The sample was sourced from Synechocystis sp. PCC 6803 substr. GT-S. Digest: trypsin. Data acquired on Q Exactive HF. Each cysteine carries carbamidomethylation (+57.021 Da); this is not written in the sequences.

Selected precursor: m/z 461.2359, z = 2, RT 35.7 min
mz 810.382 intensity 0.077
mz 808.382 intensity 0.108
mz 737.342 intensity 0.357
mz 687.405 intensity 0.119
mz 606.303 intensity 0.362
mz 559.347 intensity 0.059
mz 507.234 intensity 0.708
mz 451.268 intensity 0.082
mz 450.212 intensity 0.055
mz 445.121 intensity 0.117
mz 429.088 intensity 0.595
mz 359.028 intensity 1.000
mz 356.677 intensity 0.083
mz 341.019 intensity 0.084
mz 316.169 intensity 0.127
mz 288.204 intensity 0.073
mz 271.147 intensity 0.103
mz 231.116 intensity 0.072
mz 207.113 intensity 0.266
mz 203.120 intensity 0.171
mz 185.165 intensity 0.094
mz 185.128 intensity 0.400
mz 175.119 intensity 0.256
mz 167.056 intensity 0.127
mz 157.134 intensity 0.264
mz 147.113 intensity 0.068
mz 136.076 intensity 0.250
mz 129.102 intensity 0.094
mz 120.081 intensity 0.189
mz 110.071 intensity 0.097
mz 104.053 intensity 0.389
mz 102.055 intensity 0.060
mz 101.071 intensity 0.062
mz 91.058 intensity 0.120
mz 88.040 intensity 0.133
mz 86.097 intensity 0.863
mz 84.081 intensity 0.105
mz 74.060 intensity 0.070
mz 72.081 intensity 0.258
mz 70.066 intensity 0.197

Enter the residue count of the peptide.
Peptide length = 9 residues.

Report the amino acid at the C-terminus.
Arginine (R)

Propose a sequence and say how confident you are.
LAMVGGMSR (0.99)

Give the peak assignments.
- imm(V), 72.081
- imm(L/I), 86.097
- imm(M), 104.053
- a2, 157.134
- y1, 175.119
- b2, 185.128
- internal MV-CO, 203.120
- internal MV, 231.116
- b3, 316.169
- y4, 450.212
- y5, 507.234
- y6, 606.303
- y7, 737.342
- y8, 808.382

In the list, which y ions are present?
y1, y4, y5, y6, y7 and y8.

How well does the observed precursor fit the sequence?
Theory gives m/z 461.2359; the error is then +0.1 ppm.

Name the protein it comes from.
Acyl-[acyl-carrier-protein]--UDP-N-acetylglucosamine O-acyltransferase (lpxA, Q55746), residues 175 to 183.